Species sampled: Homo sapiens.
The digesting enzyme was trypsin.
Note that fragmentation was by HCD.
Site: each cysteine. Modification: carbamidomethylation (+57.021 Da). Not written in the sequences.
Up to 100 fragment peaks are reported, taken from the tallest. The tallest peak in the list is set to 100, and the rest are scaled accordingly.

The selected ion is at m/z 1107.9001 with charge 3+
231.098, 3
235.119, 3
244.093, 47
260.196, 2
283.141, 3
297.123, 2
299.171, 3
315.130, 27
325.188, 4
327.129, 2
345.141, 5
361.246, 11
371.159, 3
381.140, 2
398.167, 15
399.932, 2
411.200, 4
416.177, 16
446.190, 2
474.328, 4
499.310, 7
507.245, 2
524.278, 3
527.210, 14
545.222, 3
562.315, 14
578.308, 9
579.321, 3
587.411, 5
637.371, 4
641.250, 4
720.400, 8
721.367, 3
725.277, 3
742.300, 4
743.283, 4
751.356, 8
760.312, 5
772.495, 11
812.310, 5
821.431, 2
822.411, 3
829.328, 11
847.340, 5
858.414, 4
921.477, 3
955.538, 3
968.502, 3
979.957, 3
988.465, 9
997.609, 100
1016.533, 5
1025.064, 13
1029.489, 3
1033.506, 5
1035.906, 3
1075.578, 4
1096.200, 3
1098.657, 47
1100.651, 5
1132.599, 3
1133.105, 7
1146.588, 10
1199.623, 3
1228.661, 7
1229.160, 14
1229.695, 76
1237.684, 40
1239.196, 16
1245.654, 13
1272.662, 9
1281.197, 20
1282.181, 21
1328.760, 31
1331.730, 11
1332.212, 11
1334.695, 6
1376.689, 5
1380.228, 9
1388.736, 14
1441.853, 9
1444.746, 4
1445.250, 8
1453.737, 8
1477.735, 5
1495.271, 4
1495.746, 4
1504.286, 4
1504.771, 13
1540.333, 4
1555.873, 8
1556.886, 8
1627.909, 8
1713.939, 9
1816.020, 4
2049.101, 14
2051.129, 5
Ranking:
1. DQATENTSPLNTPHTSANLVMTPQGQLLTLK picked at isotope +1 - very likely
Mods: none
Chemical formula: C141H234N40O50S
Intensity explained: 75%
Protein match: MAX gene-associated protein (MGA, Q8IWI9)
Protein positions: 2578-2608
Organism: Homo sapiens
Observed mass: 3320.678 Da (M+1 peak)
Fragment annotation:
260.196  y2
361.246  y3
474.328  y4
587.411  y5
772.495  y7
997.609  y9
499.310  y9(2+)
1098.657  y10
1229.695  y11
1328.760  y12
1441.853  y13
1555.873  y14
1713.939  y16
2049.101  y19
1025.064  y19(2+)
1075.578  y20(2+)
1132.599  y21(2+)
1237.684  y23(2+)
1281.197  y24(2+)
1331.730  y25(2+)
1388.736  y26(2+)
244.093  b2
315.130  b3
416.177  b4
545.222  b5
760.312  b7
847.340  b8
1016.533  y19-NH3(2+)
1228.661  y23-H2O(2+)
1229.160  y23-NH3(2+)
1272.662  y24-NH3(2+)
1380.228  y26-NH3(2+)
1444.746  y27-NH3(2+)
1495.271  y28-NH3(2+)
297.123  b3-H2O
398.167  b4-H2O
527.210  b5-H2O
641.250  b6-H2O
742.300  b7-H2O
743.283  b7-NH3
829.328  b8-H2O
988.465  b19-NH3(2+)
231.098  int TE
235.119  int PH
283.141  int PQG
299.171  int ANL
325.188  int PLN
327.129  int TEN-H2O
345.141  int TEN
411.200  int PQGQ
446.190  int TENT
637.371  int PQGQLL
1133.105  y21(2+) M+1
1445.250  y27-NH3(2+) M+1
1556.886  y14 M+1